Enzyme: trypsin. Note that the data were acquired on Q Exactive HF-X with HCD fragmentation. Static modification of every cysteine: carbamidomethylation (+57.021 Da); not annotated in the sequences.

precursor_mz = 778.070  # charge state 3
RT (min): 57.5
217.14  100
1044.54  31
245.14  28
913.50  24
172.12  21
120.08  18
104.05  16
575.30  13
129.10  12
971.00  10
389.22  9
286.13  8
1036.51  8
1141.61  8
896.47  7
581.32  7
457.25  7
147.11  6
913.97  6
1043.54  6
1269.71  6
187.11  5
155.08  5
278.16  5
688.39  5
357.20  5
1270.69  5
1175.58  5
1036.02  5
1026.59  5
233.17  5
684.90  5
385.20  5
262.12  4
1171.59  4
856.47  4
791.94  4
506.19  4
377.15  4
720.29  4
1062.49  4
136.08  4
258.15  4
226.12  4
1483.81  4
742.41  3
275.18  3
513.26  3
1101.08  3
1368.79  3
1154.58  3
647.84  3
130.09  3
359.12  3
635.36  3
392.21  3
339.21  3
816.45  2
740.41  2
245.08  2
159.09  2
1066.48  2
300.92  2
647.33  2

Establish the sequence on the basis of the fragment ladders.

The uncharged mass of the precursor at m/z 778.070 (3+) is 2331.188 Da.

y ladder, starting at 19.018 for water plus a proton, read from the C-terminus:
y1 147.11: +128.09 = K
y2 275.18: +128.07 = Q
y3 389.22: +114.04 = N
y4 575.30: +186.08 = W
y5 688.39: +113.09 = L/I
y6 816.45: +128.06 = Q
y7 913.50: +97.05 = P
y8 1026.59: +113.09 = L/I
y9 1141.61: +115.02 = D
y10 1269.71: +128.10 = K
y11 1368.79: +99.08 = V
y12 1483.81: +115.02 = D
Difference between MH+ and the last y ion: 848.39 = an unread stretch

Here is the b series, read from the N-terminus and starting from a proton (1.007):
b2 245.14: +244.13 = perhaps F + P, or L/I + M (order unknown)
b3 392.21: +147.07 = F

b 392.21 plus y 1483.81 differs from the neutral mass plus two protons by 457.18 = an unread stretch

That gives [gap 244.13]F[gap 457.18]DVKDLPQLWNQK; these steps do not settle the rest. Leu and Ile weigh the same, so both are written L.

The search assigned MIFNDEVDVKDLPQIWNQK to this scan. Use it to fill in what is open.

244.13 = MI (calculated 244.125)
457.18 = NDEV (calculated 457.181)
Its calculated mass is 2331.157 Da, and the precursor gives 2331.188.

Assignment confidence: 99%
Annotation: y1 at 147.11, y2 at 275.18, y3 at 389.22, y4 at 575.30, y5 at 688.39, y6 at 816.45, y7 at 913.50, y7(2+) at 457.25, y8 at 1026.59, y9 at 1141.61, y10 at 1269.71, y10(2+) at 635.36, y11 at 1368.79, y11(2+) at 684.90, y12 at 1483.81, y12(2+) at 742.41, y13(2+) at 791.94, y14(2+) at 856.47, y15(2+) at 913.97, y16(2+) at 971.00, y17(2+) at 1044.54, y18(2+) at 1101.08, b2 at 245.14, b3 at 392.21, y1-H2O at 129.10, y1-NH3 at 130.09, y2-NH3 at 258.15, y7-NH3 at 896.47, y17-NH3(2+) at 1036.02, a2 at 217.14, int. PQ at 226.12, int. FN at 262.12, int. LPQ at 339.21, int. NDE at 359.12, int. FND at 377.15, Imm-M at 104.05, Imm-F at 120.08, Imm-W at 159.09